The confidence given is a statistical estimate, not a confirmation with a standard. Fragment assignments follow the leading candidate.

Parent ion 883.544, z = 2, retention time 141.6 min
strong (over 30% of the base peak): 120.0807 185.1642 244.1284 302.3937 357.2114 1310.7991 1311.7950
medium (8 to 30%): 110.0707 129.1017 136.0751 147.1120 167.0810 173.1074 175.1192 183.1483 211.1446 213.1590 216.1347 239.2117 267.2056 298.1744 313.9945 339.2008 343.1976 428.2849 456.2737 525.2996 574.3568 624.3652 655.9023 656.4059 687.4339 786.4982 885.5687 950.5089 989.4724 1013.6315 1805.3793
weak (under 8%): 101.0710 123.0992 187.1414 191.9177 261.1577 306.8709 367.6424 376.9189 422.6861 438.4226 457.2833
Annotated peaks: y1 +K = 147.1120, y5 = 574.3568, y6 +L = 687.4339, y7 +V = 786.4982, y8 +V = 885.5687, y9 +Q = 1013.6315, y12 +PSL = 1310.7991, y12^2+ = 655.9023, b2 +LV = 213.1590, b4 +SG = 357.2114, b5 +V = 456.2737, y1-H2O = 129.1017, b4-H2O = 339.2008, a2 = 185.1642, a5 = 428.2849, internal VSG = 244.1284, internal PSL = 298.1744, internal VSGV = 343.1976, internal PSLQV = 525.2996, internal PSLQVV = 624.3652, Q immonium = 101.0710, y12^2+ iso1 = 656.4059, y12 iso1 = 1311.7950
Best match: LVSGVPSLQVVLNSIIK - 99%
Mods: none
Matched intensity: 65%
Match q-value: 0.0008
Neutral mass: 1765.073 Da

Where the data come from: Species in the dataset: Mus musculus and Rattus norvegicus. Experimental condition: material: brain membrane fraction; treatment: none (input membranes); method: Q Exactive HF-X, HCD top25. For digestion, trypsin was used. The fragments were produced by HCD.